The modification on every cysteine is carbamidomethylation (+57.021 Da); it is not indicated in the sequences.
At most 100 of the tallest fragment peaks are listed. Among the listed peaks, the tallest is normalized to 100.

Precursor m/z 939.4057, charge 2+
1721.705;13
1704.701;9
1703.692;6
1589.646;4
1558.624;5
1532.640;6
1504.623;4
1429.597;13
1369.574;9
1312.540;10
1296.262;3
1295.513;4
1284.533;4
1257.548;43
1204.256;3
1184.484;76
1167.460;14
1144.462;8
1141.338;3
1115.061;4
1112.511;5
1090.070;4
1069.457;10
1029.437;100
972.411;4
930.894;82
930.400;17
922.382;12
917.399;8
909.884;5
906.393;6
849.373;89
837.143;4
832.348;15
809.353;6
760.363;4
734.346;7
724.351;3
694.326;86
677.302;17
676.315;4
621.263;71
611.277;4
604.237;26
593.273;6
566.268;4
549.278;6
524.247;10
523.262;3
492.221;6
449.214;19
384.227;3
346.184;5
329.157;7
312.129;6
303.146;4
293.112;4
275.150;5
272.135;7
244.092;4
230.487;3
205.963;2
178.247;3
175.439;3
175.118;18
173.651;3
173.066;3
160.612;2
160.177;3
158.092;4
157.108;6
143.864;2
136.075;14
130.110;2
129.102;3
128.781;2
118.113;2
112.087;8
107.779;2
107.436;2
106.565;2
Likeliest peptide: RYEGDLDGYDQGYGNR 99%
PTMs: none
Theoretical neutral mass: 1876.7976 Da
Precursor error: -0.4 ppm
Intensity explained: 85%
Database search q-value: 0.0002
Neutral mass: 1876.797 Da
Specificity: one end was not made by the enzyme
Order not fixed by the main ion series: Y2-E3, G4-D5
Identified fragments: [(175.118, "y1"), (346.184, "y3"), (566.268, "y5"), (694.326, "y6"), (809.353, "y7"), (972.411, "y8"), (1029.437, "y9"), (1144.462, "y10"), (1257.548, "y11"), (1429.597, "y13"), (1721.705, "y15"), (449.214, "b3"), (621.263, "b5"), (734.346, "b6"), (849.373, "b7"), (906.393, "b8"), (1069.457, "b9"), (1184.484, "b10"), (1312.540, "b11"), (1369.574, "b12"), (1532.640, "b13"), (1589.646, "b14"), (1703.692, "b15"), (157.108, "y1-H2O"), (158.092, "y1-NH3"), (272.135, "y2-NH3"), (329.157, "y3-NH3"), (492.221, "y4-NH3"), (677.302, "y6-NH3"), (303.146, "b2-NH3"), (604.237, "b5-NH3"), (832.348, "b7-NH3"), (1167.460, "b10-NH3"), (1295.513, "b11-NH3"), (1504.623, "a13"), (930.400, "p-H2O++"), (930.894, "p-NH3++"), (244.092, "DQ internal"), (293.112, "YE internal"), (112.087, "imm. R-NH3"), (136.075, "imm. Y"), (1704.701, "b15 isotope")]

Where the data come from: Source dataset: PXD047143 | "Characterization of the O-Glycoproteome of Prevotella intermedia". Organism of origin: Prevotella intermedia ATCC 25611 = DSM 20706. Conditions of this sample: strain: ATCC 25611. The protease used was trypsin. The mass spectrometer used for acquisition was Orbitrap Fusion Lumos.